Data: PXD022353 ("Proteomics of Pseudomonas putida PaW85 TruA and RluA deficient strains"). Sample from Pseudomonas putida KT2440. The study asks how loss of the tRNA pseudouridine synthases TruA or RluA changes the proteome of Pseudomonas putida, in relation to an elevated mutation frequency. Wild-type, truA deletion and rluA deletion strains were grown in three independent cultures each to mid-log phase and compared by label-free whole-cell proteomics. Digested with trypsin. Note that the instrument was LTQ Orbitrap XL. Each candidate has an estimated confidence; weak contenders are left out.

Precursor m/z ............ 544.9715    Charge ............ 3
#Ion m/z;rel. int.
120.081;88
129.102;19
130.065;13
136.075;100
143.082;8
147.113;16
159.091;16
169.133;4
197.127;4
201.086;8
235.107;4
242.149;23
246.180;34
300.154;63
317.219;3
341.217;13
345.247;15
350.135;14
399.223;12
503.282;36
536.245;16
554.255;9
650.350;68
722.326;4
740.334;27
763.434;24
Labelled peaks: 120.081 [Imm-F], 650.350 [y6], 300.154 [int EGI], 503.282 [y5], 763.434 [y7], 242.149 [b3], 129.102 [y1-H2O], 147.113 [y1], 341.217 [b4], 143.082 [b2], 317.219 [y3]
Proposed sequence: AAVVLPDGFLFGEGIK - secure, 99%
Mods: none
Monoisotopic mass: 1631.8923 Da
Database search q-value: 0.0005
Protein match: site-specific DNA-methyltransferase (adenine-specific) (hsdM, Q88DS8)
Position in protein: 317-332
Protein's organism: Pseudomonas putida
Order not shown by the fragments: L5-F9, G12-E13, G14-I15